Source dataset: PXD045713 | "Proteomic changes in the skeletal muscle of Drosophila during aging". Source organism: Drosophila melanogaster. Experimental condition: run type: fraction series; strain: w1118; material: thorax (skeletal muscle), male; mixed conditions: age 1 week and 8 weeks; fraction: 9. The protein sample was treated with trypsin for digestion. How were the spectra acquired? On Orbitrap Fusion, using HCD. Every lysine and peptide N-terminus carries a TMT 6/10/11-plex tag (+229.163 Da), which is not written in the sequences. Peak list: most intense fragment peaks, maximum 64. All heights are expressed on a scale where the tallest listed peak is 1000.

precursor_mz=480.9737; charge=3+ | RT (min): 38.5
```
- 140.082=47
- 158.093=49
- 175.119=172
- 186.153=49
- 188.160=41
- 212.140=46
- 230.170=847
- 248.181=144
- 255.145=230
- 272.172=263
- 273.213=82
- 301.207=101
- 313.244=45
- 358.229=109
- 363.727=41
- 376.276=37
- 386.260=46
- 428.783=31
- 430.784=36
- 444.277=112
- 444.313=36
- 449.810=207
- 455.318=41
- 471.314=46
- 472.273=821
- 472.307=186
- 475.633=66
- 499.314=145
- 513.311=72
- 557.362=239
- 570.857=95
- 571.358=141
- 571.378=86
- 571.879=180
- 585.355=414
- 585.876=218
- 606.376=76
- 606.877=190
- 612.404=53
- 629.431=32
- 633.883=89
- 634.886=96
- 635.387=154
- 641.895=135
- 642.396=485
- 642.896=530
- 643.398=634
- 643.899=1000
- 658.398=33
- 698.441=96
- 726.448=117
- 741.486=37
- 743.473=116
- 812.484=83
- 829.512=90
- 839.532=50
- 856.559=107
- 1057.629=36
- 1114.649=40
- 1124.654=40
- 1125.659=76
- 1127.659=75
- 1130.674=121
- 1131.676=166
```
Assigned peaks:
ion	m/z
y1+ +R	175.119
y2+ +P	272.172
y3+ +K	629.431
y4+ +N	743.473
y5+ +L	856.559
y5++	428.783
y8++ +GNI	570.857
b1+ +A	301.207
b2+ +G	358.229
b3+ +N	472.273
b4+ +I	585.355
b5+ +L	698.441
b6+ +N	812.484
y1-NH3+	158.093
y2-NH3+	255.145
y3-NH3+	612.404
y4-NH3+	726.448
y4-NH3++	363.727
y5-NH3+	839.532
a1+	273.213
a3+	444.277
a4+	557.362
cleaved tag	230.170
Likeliest peptide: AGNILNKPR
Match probability: 99%
Other contenders: none found
PTMs: only the fixed ones
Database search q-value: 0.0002
Protein: Coronin (coro, A0A0B4KEJ7)
Measured neutral mass: 1439.899 Da